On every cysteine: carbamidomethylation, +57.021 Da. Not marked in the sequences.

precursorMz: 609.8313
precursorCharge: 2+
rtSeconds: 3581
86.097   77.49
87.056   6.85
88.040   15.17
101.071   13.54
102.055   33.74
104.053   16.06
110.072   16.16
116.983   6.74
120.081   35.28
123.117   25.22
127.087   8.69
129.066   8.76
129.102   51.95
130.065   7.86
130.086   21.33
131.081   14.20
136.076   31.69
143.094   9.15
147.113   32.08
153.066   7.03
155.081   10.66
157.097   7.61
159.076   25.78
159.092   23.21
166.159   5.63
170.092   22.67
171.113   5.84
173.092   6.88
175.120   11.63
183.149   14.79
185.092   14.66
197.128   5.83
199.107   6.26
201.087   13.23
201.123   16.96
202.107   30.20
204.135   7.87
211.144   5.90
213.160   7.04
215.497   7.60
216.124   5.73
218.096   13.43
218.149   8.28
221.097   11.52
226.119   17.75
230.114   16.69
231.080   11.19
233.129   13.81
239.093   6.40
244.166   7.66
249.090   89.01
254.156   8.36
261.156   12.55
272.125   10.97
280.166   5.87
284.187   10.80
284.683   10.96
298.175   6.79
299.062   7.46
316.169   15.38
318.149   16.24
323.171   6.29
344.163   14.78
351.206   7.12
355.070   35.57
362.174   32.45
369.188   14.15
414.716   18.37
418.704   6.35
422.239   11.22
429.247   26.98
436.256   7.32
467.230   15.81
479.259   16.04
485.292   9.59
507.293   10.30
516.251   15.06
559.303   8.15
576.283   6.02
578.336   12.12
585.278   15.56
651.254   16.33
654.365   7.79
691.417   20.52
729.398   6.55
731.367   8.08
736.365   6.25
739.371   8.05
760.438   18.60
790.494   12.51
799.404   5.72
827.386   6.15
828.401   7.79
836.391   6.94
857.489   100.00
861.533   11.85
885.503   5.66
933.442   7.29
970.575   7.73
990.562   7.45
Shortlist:
#1 M(+15.99)TLPPQLAFGK, probability 99%
Formula: C56H91N13O15S
Theoretical neutral mass: 1217.6478 Da
Precursor error: +0.2 ppm
Bonds covered: 7 of 10
Protein match: peptidylprolyl isomerase (FKB9, D8LJL8)
Precursor neutral mass: 1217.648 Da
Matched peaks: y8 857.489 | b2 249.090 | imm L/I 86.097 | y1-H2O 129.102 | imm F 120.081 | b3 362.174 | y1 147.113 | y8^2 429.247 | y1-NH3 130.086 | y7 760.438 | imm M 104.053 | b3-H2O 344.163 | b2-CH4SO 185.092 | imm Q 101.071 | a2 221.097 | y4 422.239 | b2-H2O 231.080 | PPQLA internal 507.293 | y2 204.135 | PPQLAF internal 654.365 | y9 970.575 | LPPQ internal 436.256 | y3 351.206 | b3-CH4SO 298.175 | PPQ internal 323.171

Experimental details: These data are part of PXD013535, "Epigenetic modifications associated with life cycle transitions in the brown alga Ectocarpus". Organism: Ectocarpus siliculosus. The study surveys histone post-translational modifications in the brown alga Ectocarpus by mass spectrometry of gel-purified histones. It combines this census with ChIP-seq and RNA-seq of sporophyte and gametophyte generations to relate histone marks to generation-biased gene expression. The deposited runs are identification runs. The sample: strain: Ec32; material: histones from isolated nuclei; extract: acid-extracted histones, SDS-PAGE gel band, protease digest. Proteolytic enzyme: trypsin. Acquisition: HCD on Q Exactive HF-X.